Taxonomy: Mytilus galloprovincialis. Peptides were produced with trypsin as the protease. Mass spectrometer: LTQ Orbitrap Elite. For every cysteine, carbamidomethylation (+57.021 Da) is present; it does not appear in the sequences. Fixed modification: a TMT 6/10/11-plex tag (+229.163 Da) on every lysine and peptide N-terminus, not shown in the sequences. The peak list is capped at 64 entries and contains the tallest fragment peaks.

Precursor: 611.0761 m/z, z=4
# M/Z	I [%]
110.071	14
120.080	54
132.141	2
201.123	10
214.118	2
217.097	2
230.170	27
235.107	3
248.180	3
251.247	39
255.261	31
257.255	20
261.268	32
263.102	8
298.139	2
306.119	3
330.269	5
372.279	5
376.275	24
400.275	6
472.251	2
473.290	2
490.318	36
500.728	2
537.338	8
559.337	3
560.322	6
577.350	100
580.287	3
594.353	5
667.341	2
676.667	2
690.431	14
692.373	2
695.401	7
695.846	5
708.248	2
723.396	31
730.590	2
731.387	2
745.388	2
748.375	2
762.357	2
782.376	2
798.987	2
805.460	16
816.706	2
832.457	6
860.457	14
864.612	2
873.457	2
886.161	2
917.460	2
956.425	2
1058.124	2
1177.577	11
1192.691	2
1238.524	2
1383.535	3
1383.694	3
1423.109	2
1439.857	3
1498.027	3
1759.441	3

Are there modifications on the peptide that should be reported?
None to report.

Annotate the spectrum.
110.071 → imm H
120.080 → imm F
201.123 → internal IS
214.118 → internal VGG
230.170 → cleaved tag
235.107 → internal FD-CO
263.102 → internal FD
372.279 → a2
376.275 → y1
400.275 → b2
472.251 → b7-H2O++
473.290 → y2-NH3
490.318 → y2
537.338 → b3
559.337 → y3-H2O
560.322 → y3-NH3
577.350 → y3
580.287 → b9-H2O++
594.353 → b4
667.341 → b11++
690.431 → y4
695.401 → a5
695.846 → b12++
723.396 → b5
745.388 → b13++
805.460 → y5
832.457 → a6
860.457 → b6
1177.577 → b9

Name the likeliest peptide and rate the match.
GIHGEHTESVGGVFDISNK
Certainty: confident, 99%
Competing matches: none